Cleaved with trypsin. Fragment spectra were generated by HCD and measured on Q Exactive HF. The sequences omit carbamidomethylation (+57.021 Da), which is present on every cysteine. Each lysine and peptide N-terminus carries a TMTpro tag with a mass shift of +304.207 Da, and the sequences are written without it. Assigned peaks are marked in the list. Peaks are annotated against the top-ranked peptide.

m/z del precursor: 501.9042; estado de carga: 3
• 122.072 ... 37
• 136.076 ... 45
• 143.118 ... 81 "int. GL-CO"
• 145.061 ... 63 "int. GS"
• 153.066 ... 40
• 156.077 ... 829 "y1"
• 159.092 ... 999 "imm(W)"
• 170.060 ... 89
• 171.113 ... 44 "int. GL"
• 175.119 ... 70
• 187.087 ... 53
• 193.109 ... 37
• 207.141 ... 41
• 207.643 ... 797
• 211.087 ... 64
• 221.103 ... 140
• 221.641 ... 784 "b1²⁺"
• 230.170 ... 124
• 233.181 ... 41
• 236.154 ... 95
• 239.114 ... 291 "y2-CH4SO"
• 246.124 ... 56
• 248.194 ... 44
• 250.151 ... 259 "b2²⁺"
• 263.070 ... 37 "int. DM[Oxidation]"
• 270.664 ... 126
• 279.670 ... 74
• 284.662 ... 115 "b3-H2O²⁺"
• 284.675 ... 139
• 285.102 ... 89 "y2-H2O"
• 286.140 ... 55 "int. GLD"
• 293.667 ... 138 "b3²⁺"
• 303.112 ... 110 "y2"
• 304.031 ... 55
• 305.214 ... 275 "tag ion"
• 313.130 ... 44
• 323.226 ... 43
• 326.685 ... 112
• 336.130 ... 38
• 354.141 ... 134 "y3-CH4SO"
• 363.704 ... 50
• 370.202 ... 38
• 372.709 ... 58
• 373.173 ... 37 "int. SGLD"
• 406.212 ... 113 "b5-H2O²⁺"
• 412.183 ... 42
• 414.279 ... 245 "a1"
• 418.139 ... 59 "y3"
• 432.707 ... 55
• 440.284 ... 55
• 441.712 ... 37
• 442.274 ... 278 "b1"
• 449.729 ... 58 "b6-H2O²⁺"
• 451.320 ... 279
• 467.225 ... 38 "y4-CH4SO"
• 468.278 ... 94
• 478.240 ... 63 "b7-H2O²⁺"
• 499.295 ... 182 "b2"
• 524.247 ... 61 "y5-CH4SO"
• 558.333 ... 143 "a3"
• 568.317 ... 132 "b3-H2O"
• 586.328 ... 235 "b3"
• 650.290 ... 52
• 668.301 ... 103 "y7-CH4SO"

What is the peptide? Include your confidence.
HGSWGSGLDM[Oxidation]H - firm, 98%

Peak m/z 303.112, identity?
mz=303.112; ion=y2; description=the last 2 residues (MH), charge 1+

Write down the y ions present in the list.
y1, y2 and y3.

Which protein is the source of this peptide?
Betaine--homocysteine S-methyltransferase 1 (Bhmt, O09171), residues 328 to 338 (other genes whose proteins hold it: 1).